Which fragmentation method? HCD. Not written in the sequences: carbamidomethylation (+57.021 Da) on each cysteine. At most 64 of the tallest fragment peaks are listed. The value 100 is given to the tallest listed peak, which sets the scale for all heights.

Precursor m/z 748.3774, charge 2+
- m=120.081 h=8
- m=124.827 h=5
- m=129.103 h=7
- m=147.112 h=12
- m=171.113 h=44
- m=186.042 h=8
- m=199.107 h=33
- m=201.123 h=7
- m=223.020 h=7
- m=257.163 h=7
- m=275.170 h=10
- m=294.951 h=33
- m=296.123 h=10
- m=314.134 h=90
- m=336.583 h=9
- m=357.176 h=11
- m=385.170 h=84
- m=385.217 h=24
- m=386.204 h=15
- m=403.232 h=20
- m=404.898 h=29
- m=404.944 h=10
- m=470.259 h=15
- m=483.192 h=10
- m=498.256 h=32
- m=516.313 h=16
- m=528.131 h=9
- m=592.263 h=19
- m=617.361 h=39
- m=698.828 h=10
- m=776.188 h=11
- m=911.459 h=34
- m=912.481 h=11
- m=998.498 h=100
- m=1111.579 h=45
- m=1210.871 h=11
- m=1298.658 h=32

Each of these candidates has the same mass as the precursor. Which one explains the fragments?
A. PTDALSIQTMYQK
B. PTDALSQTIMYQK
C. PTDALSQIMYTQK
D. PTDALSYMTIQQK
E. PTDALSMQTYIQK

D, PTDALSYMTIQQK.

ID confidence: high, 99%
Peak annotations: y(8) 998.498 | b(3) 314.134 | b(4) 385.170 | y(9) 1111.579 | a(2) 171.113 | y(5) 617.361 | y(7) 911.459 | b(2) 199.107 | b(5) 498.256 | y(3)-H2O 385.217 | y(3) 403.232 | y(4) 516.313 | a(5) 470.259 | y(3)-NH3 386.204 | y(1) 147.112 | a(4) 357.176 | b(3)-H2O 296.123 | int(SYMT) 483.192 | y(2) 275.170 | int(LS) 201.123 | y(2)-H2O 257.163 | y(1)-H2O 129.103